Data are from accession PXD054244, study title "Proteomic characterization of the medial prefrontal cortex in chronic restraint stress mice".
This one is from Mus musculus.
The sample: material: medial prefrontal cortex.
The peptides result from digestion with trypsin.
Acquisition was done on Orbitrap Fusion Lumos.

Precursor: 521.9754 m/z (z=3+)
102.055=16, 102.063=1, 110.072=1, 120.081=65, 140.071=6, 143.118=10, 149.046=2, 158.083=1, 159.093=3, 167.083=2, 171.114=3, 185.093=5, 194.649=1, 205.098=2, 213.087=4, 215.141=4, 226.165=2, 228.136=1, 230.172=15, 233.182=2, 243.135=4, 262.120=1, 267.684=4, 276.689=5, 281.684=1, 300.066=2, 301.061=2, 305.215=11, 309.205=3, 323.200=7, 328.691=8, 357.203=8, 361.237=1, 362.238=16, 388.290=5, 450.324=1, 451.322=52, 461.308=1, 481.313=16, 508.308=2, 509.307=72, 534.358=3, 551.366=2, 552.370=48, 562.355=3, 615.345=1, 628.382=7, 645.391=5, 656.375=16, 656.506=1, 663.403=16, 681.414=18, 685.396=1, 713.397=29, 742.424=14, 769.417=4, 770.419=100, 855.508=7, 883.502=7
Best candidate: [TMTpro]-GFFGGLETK[TMTpro] - near certain
PTMs: a TMTpro tag on the N-terminus and a TMTpro tag on K9
Formula: C61[13C]14H116N12[15N]4O19
Monoisotopic mass: 1562.8954 Da
Share of listed intensity explained: 84%
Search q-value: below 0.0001
Measured neutral mass: 1562.904 Da
Stretches of unproven order: none
Annotation:
102.055=16 imm. E, 102.063=1 n/a, 110.072=1 n/a, 120.081=65 imm. F, 140.071=6 n/a, 143.118=10 internal GL-CO, 149.046=2 n/a, 158.083=1 n/a, 159.093=3 n/a, 167.083=2 n/a, 171.114=3 internal GL, 185.093=5 n/a, 194.649=1 n/a, 205.098=2 internal FG, 213.087=4 n/a, 215.141=4 internal LE-CO, 226.165=2 y(1) 2+, 228.136=1 internal GGL, 230.172=15 n/a, 233.182=2 n/a, 243.135=4 internal LE, 262.120=1 internal FGG, 267.684=4 y(2)-H2O 2+, 276.689=5 y(2) 2+, 281.684=1 n/a, 300.066=2 n/a, 301.061=2 n/a, 305.215=11 cleaved tag, 309.205=3 n/a, 323.200=7 n/a, 328.691=8 n/a, 357.203=8 n/a, 361.237=1 n/a, 362.238=16 b(1), 388.290=5 n/a, 450.324=1 n/a, 451.322=52 y(1), 461.308=1 n/a, 481.313=16 a(2), 508.308=2 n/a, 509.307=72 b(2), 534.358=3 y(2)-H2O, 551.366=2 n/a, 552.370=48 y(2), 562.355=3 n/a, 615.345=1 n/a, 628.382=7 a(3), 645.391=5 n/a, 656.375=16 b(3), 656.506=1 n/a, 663.403=16 y(3)-H2O, 681.414=18 y(3), 685.396=1 n/a, 713.397=29 b(4), 742.424=14 a(5), 769.417=4 n/a, 770.419=100 b(5), 855.508=7 a(6), 883.502=7 b(6)